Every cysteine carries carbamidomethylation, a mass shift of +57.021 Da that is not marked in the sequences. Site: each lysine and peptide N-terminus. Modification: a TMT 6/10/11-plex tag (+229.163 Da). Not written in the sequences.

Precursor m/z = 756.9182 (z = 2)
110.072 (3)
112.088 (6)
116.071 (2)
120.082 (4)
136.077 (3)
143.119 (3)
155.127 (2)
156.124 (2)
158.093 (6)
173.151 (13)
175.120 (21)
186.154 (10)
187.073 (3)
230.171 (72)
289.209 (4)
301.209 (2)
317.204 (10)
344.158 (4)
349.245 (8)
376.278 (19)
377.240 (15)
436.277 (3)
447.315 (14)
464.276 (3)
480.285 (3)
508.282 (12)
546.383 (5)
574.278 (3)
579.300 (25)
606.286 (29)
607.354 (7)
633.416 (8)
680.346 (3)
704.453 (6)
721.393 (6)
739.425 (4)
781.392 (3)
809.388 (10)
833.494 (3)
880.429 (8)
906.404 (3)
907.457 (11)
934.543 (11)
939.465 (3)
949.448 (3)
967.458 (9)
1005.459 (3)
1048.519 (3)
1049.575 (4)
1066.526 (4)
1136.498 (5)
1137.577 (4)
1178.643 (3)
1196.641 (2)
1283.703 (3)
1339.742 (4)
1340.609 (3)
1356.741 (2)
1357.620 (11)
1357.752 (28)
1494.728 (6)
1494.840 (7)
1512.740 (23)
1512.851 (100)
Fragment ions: y(1) 376.278 | y(2) 447.315 | y(3) 546.383 | y(4) 633.416 | y(5) 704.453 | y(6) 833.494 | y(7) 934.543 | y(8) 1049.575 | y(9) 1196.641 | b(1) 317.204 | b(2) 464.276 | b(3) 579.300 | b(4) 680.346 | b(5) 809.388 | b(6) 880.429 | b(7) 967.458 | b(8) 1066.526 | b(9) 1137.577 | y(9)-H2O 1178.643 | b(7)-H2O 949.448 | b(8)-H2O 1048.519 | a(1) 289.209 | a(2) 436.277 | a(5) 781.392 | a(7) 939.465 | imm. F 120.082 | whole tag 230.171
Sequences that fit:
1) SFDTEASVAK (confident, 99%)
Modified residues: only the fixed ones; Molecular formula: C61[13C]8H111N13[15N]2O22; Calculated mass: 1511.8237 Da; Precursor mass error: -1.2 ppm; Bonds covered: 9 of 9; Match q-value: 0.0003; Taxon: Cupriavidus necator; Specificity: one end was not made by the enzyme; Residues the ladder does not order: none

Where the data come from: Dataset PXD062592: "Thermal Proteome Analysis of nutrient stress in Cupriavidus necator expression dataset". Sample organism: Cupriavidus necator H16. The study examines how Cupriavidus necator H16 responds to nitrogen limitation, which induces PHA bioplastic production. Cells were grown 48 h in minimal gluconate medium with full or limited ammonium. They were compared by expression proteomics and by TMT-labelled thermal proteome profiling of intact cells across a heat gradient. The digest was prepared with trypsin. For these measurements the instrument was Q Exactive. Charge deconvolution was applied to those fragments whose charge was readable.